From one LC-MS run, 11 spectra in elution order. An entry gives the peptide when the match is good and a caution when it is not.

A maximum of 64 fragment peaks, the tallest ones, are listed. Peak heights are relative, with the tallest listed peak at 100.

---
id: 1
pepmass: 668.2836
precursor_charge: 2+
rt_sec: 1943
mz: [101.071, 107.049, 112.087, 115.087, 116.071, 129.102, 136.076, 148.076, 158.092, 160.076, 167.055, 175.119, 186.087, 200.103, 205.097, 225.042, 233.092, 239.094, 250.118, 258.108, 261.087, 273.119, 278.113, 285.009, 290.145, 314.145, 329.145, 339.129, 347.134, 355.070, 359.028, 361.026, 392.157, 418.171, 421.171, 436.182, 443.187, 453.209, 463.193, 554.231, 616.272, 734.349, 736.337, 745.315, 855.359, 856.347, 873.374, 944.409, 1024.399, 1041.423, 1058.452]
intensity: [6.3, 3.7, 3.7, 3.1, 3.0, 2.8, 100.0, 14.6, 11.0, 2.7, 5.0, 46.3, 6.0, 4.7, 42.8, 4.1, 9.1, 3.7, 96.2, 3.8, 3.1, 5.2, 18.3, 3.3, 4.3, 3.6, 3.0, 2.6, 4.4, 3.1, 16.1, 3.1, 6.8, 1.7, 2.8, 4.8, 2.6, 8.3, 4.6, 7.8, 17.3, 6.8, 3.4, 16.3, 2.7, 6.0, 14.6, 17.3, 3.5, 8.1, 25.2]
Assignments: {"y1 +R": 175.12, "y2 +D": 290.15, "y3 +Y": 453.21, "y4 +Y": 616.27, "y5 +E": 745.32, "y6 +Q": 873.37, "y7 +A": 944.41, "y8 +N": 1058.45, "b2 +(+57.02)-GY": 278.11, "b3 +N": 392.16, "b4 +A": 463.19, "y1-NH3": 158.09, "y2-NH3": 273.12, "y3-NH3": 436.18, "y6-H2O": 855.36, "y6-NH3": 856.35, "y8-NH3": 1041.42, "a2": 250.12, "internal NA": 186.09, "internal AQ": 200.10, "internal QE": 258.11, "internal NAQ": 314.15, "internal AQE": 329.15, "internal QEY": 421.17, "internal NAQE": 443.19, "imm(Q)": 101.07, "imm(R-NH3)": 112.09, "imm(Y)": 136.08}
Sequence: (+57.02)-GYNAQEYYDR [0.70]
Measured neutral mass: 1334.553 Da

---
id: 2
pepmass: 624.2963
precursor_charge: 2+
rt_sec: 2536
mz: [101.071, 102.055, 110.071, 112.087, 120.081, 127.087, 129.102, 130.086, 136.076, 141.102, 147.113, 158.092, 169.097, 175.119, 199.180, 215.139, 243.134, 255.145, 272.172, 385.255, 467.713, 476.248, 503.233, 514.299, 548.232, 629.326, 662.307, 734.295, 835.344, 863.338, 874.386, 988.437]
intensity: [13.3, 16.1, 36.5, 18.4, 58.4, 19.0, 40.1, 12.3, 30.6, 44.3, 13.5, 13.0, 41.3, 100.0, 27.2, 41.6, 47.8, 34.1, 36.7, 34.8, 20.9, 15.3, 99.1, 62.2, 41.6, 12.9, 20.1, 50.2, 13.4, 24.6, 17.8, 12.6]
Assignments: {"y1 +R": 175.12, "y2 +P": 272.17, "y3 +L": 385.26, "y4 +E": 514.30, "y5 +D": 629.33, "y8++ +PD(+21.98)A": 467.71, "y9++ +A": 503.23, "b2 +LE": 243.13, "b5 +APD(+21.98)": 548.23, "b7 +AD": 734.30, "b8 +E": 863.34, "y1-NH3": 158.09, "y2-NH3": 255.15, "y9-NH3": 988.44, "a2": 215.14, "a8": 835.34, "internal AP-CO": 141.10, "internal AP": 169.10, "imm(E)": 102.06, "imm(R-NH3)": 112.09}
Sequence: LEAPDADELPR, carrying a sodium ion in place of a proton (+21.982 Da) at an undetermined site [0.90]
Measured neutral mass: 1246.578 Da

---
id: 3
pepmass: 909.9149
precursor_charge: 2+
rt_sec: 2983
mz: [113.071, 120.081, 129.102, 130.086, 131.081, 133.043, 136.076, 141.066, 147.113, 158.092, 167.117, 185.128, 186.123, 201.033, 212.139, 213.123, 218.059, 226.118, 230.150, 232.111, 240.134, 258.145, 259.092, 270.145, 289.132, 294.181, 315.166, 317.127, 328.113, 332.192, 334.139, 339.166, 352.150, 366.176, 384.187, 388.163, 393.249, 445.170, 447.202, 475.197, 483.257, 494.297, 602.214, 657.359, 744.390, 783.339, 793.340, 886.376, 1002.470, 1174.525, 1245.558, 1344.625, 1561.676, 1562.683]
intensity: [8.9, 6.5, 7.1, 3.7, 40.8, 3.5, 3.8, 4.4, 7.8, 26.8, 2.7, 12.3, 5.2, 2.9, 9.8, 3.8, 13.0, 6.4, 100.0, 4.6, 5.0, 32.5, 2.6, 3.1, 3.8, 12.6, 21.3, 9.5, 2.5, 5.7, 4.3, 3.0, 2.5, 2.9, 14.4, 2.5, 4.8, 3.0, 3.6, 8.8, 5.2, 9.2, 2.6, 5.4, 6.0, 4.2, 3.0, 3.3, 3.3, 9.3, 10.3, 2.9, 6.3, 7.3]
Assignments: {"y1 +K": 147.11, "y2 +F": 294.18, "y3 +V": 393.25, "y4 +T": 494.30, "y5 +Y": 657.36, "y6 +S": 744.39, "y8 +EE": 1002.47, "y10 +GD": 1174.53, "y11 +A": 1245.56, "y12 +V": 1344.63, "y14 +GC(+57.02)": 1561.68, "b2 +(+57.02)-TV": 258.15, "b3 +G": 315.17, "b4 +C(+57.02)": 475.20, "y1-H2O": 129.10, "y1-NH3": 130.09, "b2-H2O": 240.13, "a1": 131.08, "a2": 230.15, "a4": 447.20, "internal GC(+57.02)": 218.06, "internal EE": 259.09, "internal VGC(+57.02)": 317.13, "internal SYT-H2O": 334.14, "internal SYT": 352.15, "internal GC(+57.02)VA": 388.16, "imm(F)": 120.08, "imm(C(cam))": 133.04, "imm(Y)": 136.08, "y14 iso1": 1562.68}
Sequence: (+57.02)-TVGC(+57.02)VAGDEESYTVFK [0.70]
Measured neutral mass: 1817.815 Da

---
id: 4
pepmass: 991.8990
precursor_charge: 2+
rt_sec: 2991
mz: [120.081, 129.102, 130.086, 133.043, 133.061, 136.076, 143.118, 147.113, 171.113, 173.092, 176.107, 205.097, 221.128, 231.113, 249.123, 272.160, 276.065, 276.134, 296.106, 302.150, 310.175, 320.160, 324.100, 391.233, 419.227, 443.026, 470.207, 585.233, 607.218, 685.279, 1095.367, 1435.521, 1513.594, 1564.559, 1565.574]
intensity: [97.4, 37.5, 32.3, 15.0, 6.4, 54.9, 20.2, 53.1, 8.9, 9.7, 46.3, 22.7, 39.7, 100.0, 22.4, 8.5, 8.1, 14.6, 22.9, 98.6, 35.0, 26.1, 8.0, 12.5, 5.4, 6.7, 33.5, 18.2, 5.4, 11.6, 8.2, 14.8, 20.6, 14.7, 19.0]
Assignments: {"y1 +K": 147.11, "y2 +Y": 310.18, "y3 +C(+57.02)": 470.21, "y4 +D": 585.23, "y10": 1435.52, "y11 +E": 1564.56, "b2 +FT": 249.12, "b3 +A": 320.16, "b4 +V": 419.23, "b6 +ED(+21.98)": 685.28, "b12": 1513.59, "y1-H2O": 129.10, "y1-NH3": 130.09, "b2-H2O": 231.11, "b3-H2O": 302.15, "a2": 221.13, "a4": 391.23, "internal AV-CO": 143.12, "internal AV": 171.11, "internal TA": 173.09, "internal TAV": 272.16, "internal DC(+57.02)": 276.07, "internal YC(+57.02)-CO": 296.11, "internal YC(+57.02)": 324.10, "imm(F)": 120.08, "imm(C(cam))": 133.04, "imm(Y)": 136.08, "y11 iso1": 1565.57}
Sequence: FTAVEDQYYC(+57.02)VDC(+57.02)YK plus a sodium ion in place of a proton (+21.982 Da), site not determined [0.90]
Measured neutral mass: 1981.783 Da

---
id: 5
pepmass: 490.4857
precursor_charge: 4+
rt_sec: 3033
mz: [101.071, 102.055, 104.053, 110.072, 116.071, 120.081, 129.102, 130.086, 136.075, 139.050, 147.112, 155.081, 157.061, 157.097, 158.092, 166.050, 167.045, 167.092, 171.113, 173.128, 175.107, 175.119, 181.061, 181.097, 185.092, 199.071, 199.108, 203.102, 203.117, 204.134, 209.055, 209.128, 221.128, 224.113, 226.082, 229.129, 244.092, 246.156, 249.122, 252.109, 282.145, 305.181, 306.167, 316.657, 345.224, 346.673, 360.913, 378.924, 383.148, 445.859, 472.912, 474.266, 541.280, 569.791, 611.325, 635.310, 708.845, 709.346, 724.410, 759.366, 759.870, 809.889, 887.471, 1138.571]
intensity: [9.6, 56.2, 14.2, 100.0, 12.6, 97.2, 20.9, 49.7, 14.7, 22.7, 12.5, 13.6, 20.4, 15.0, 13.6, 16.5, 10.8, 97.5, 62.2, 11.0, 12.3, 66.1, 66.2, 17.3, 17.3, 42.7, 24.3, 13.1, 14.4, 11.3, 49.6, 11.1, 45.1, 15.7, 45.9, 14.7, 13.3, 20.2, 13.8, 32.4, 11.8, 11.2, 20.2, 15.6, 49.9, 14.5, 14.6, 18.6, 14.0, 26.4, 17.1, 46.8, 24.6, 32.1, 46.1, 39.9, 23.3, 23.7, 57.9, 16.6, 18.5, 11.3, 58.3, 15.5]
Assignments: {"y1 +R": 175.12, "y2 +A": 246.16, "y3 +V": 345.22, "y4 +E": 474.27, "y5 +H": 611.33, "y5++": 306.17, "y6 +L": 724.41, "y7 +Y": 887.47, "y8++ +H(+57.02)": 541.28, "y9 +G": 1138.57, "y9++": 569.79, "y10++ +M": 635.31, "y11++ +F": 708.85, "y12++ +T": 759.37, "y13++ +T": 809.89, "b2 +EN": 244.09, "y1-NH3": 158.09, "y2-NH3": 229.13, "b2-H2O": 226.08, "a1": 102.06, "internal VA": 171.11, "internal TT-CO": 175.11, "internal PT-H2O": 181.10, "internal TT-H2O": 185.09, "internal PT": 199.11, "internal TT": 203.10, "internal TF-CO": 221.13, "internal GH(+57.02)-CO": 224.11, "internal TF": 249.12, "internal GH(+57.02)": 252.11, "internal MGH(+57.02)": 383.15, "imm(M)": 104.05, "imm(H)": 110.07, "imm(F)": 120.08, "imm(Y)": 136.08, "y11++ iso1": 709.35, "y12++ iso1": 759.87}
Sequence: ENPTTFMGH(+57.02)YLHEVAR [0.90]
Intensity explained: 65% | Bonds covered: 14 of 15 | Measured neutral mass: 1957.914 Da

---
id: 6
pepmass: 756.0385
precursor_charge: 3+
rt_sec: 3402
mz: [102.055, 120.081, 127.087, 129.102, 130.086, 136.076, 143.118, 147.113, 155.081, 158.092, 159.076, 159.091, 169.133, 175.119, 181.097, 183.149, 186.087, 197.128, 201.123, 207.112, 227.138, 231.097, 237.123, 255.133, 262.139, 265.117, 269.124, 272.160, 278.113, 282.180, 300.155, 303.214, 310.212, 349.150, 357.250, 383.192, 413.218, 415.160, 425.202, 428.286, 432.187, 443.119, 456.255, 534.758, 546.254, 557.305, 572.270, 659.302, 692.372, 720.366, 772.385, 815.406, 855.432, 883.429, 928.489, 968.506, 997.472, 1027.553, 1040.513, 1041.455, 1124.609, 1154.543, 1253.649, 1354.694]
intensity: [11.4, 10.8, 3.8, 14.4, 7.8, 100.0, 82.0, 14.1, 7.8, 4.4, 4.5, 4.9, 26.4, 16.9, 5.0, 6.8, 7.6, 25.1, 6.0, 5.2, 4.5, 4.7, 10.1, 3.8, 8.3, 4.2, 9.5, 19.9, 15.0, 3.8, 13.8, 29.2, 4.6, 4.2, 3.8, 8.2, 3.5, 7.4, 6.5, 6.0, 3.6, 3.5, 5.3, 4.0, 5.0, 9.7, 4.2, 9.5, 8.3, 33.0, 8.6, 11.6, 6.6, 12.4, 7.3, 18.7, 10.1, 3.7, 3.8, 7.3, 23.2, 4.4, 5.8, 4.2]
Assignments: {"y1 +K": 147.11, "y2 +D": 262.14, "y3 +Y": 425.20, "y4 +F": 572.27, "y5 +S": 659.30, "y6 +I": 772.39, "y8 +PV": 968.51, "b3 +(+57.02)-RLE": 456.26, "b4 +T": 557.31, "b5 +Y": 720.37, "b6 +Y": 883.43, "b7 +N": 997.47, "b8++ +A": 534.76, "y1-H2O": 129.10, "y1-NH3": 130.09, "a5": 692.37, "a6": 855.43, "internal PVI": 310.21, "internal YNA": 349.15, "imm(E)": 102.06, "imm(F)": 120.08, "imm(Y)": 136.08}
Sequence: (+57.02)-RLETYYNATEPVISFYDK [0.70]
Measured neutral mass: 2265.094 Da

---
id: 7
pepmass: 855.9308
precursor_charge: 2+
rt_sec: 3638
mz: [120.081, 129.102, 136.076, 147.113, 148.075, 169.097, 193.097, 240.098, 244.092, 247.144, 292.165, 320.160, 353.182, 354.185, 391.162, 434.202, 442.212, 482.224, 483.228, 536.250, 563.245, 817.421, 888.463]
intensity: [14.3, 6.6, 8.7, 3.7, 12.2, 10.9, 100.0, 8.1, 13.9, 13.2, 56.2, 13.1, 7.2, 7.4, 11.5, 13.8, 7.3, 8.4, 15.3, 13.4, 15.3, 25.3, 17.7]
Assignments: {"y1 +K": 147.11, "y4 +C(+57.02)TQ": 536.25, "y7 +PAL": 817.42, "y8 +A": 888.46, "b2 +(+57.02)-YV": 320.16, "b3 +N": 434.20, "b4 +E": 563.25, "y1-H2O": 129.10, "a1": 193.10, "a2": 292.17, "internal AP": 169.10, "internal NE": 244.09, "internal NEF": 391.16, "internal PALC(+57.02)": 442.21, "imm(F)": 120.08, "imm(Y)": 136.08}
Sequence: (+57.02)-YVNEFLAPALC(+57.02)TQK [0.70]
Measured neutral mass: 1709.847 Da

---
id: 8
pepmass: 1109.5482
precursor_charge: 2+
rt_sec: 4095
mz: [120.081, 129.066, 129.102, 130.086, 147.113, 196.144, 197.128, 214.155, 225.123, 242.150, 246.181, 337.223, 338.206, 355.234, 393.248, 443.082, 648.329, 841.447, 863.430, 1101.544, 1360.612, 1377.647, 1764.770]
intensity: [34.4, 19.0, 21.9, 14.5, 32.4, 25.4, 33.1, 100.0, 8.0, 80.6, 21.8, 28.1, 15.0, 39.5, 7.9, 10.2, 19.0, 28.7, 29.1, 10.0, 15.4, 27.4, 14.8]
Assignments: {"y1 +K": 147.11, "y2 +V": 246.18, "y3 +F": 393.25, "y7": 841.45, "y16": 1764.77, "b2 +QI": 242.15, "b3 +L": 355.23, "b6 +VGD(+21.98)": 648.33, "b13": 1377.65, "y1-H2O": 129.10, "y1-NH3": 130.09, "b2-NH3": 225.12, "b3-H2O": 337.22, "b3-NH3": 338.21, "b13-NH3": 1360.61, "a2": 214.16, "imm(F)": 120.08}
Sequence: QILVGDIGDTVEDPYTSFVK + a sodium ion in place of a proton (+21.982 Da) (site open) [0.40]
Measured neutral mass: 2217.082 Da

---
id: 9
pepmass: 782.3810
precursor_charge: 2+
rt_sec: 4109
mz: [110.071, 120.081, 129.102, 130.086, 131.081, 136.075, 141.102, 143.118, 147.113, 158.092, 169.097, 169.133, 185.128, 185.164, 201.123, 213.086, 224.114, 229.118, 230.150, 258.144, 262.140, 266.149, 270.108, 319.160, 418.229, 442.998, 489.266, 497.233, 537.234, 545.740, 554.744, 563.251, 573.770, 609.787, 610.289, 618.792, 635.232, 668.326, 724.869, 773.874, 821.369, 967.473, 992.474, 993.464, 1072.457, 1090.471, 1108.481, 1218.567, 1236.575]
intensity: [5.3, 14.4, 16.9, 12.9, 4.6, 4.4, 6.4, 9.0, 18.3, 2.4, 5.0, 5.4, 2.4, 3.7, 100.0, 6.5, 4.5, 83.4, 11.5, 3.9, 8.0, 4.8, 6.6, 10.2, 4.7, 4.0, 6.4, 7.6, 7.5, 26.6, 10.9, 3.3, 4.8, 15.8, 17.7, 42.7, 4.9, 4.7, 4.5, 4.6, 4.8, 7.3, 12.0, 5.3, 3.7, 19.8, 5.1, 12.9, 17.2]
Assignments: {"y1 +K": 147.11, "y2 +D": 262.14, "y3 +G": 319.16, "y4 +V": 418.23, "y5 +A": 489.27, "y9": 967.47, "y12 +PGD": 1236.58, "y12++": 618.79, "y13++ +V": 668.33, "y14++ +I": 724.87, "b2 +DI": 229.12, "y1-H2O": 129.10, "y1-NH3": 130.09, "y12-H2O": 1218.57, "y12-H2O++": 609.79, "a2": 201.12, "p-NH3++": 773.87, "internal PGD": 270.11, "y12-H2O++ iso1": 610.29}
Sequence: DIVPGDIVEVAVGDK plus a calcium ion in place of two protons (+37.947 Da), site not determined [0.90]
Measured neutral mass: 1562.747 Da

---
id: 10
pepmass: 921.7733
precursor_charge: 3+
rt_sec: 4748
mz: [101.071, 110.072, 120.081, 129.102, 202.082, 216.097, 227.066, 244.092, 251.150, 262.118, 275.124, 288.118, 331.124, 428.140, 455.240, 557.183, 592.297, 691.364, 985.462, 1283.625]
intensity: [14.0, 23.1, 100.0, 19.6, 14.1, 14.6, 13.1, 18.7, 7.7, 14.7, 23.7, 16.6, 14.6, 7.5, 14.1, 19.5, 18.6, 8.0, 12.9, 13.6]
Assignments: {"y3 +HLW": 455.24, "y4 +H": 592.30, "y5 +V": 691.36, "y7 +YM": 985.46, "y10 +GQL": 1283.63, "b2 +QD": 244.09, "b3 +S": 331.12, "b2-NH3": 227.07, "b4-NH3": 428.14, "b5-NH3": 557.18, "a1": 101.07, "a2": 216.10, "internal SN": 202.08, "internal HL": 251.15, "internal GGF": 262.12, "internal HH": 275.12, "imm(H)": 110.07, "imm(F)": 120.08}
Sequence: QDSNEAVGGFFSQIGQLYMVHHLW [0.90]
Intensity explained: 91% | Bonds covered: 7 of 23 | Measured neutral mass: 2762.298 Da | Termini: one end was not made by the enzyme

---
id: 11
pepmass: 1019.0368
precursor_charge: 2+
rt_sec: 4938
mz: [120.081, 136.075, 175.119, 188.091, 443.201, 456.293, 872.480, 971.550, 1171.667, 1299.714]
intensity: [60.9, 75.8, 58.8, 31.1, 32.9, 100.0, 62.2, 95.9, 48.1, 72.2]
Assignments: {"y1 +R": 175.12, "y4 +PAL": 456.29, "y8": 872.48, "y9 +V": 971.55, "y11 +SI": 1171.67, "y12 +Q": 1299.71, "imm(F)": 120.08, "imm(Y)": 136.08}
Sequence: YAENFIQSIVSTVEPALR [0.90]
Intensity explained: 90% | Bonds covered: 6 of 17 | Measured neutral mass: 2036.059 Da | Termini: one end was not made by the enzyme

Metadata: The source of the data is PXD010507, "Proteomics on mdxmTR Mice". Organism: Mus musculus. Sample conditions: strain: mdxmTR; material: skeletal muscle. Cleavage enzyme: trypsin. Instrument: Q Exactive.